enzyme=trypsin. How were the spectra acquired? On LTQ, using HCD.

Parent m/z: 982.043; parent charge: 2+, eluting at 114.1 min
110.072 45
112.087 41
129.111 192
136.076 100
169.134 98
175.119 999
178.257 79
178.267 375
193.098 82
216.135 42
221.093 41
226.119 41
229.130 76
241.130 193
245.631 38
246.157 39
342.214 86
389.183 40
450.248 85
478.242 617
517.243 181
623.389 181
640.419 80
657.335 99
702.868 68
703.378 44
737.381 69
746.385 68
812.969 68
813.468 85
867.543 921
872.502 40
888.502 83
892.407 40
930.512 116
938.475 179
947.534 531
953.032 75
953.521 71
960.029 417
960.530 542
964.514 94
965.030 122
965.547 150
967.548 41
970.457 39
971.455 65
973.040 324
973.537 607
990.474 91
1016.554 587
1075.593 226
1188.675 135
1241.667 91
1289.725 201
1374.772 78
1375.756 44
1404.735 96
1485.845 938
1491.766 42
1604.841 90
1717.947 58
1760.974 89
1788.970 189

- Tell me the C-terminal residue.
  Arginine (R)

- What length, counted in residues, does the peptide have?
  Residue count: 17.

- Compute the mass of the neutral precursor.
  By the relation M = (m/z − 1.00728) × 2, M is 1962.071 Da.

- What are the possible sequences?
  1) GYTRPVTLQPQYSLLAR 99%

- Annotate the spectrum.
  112.09 -> imm R-NH3 | 136.08 -> imm Y | 175.12 -> y_1 | 193.10 -> a_2 | 221.09 -> b_2 | 226.12 -> int(QP) | 229.13 -> y_2-NH3 | 246.16 -> y_2 | 342.21 -> y_3-NH3 | 389.18 -> int(PQY) | 450.25 -> a_4 | 478.24 -> b_4 | 517.24 -> int(QPQY) | 657.34 -> b_6-NH3 | 702.87 -> b_12++ | 737.38 -> b_13-H2O++ | 746.39 -> b_13++ | 812.97 -> y_14-NH3++ | 813.47 -> y_14-NH3++ M+1 | 888.50 -> b_8 | 930.51 -> y_8-NH3 | 947.53 -> y_8 | 973.04 -> parent-H2O++ | 973.54 -> parent-NH3++ | 1016.55 -> b_9 | 1075.59 -> y_9 | 1188.68 -> y_10 | 1241.67 -> b_11 | 1289.73 -> y_11 | 1404.74 -> b_12 | 1485.85 -> y_13 | 1491.77 -> b_13 | 1604.84 -> b_14 | 1717.95 -> b_15 | 1760.97 -> a_16 | 1788.97 -> b_16

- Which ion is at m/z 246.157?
  Identity of m/z 246.157: y_2 - the last 2 residues (AR), charge 1+.

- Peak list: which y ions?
  y1, y2, y8, y9, y10, y11 and y13.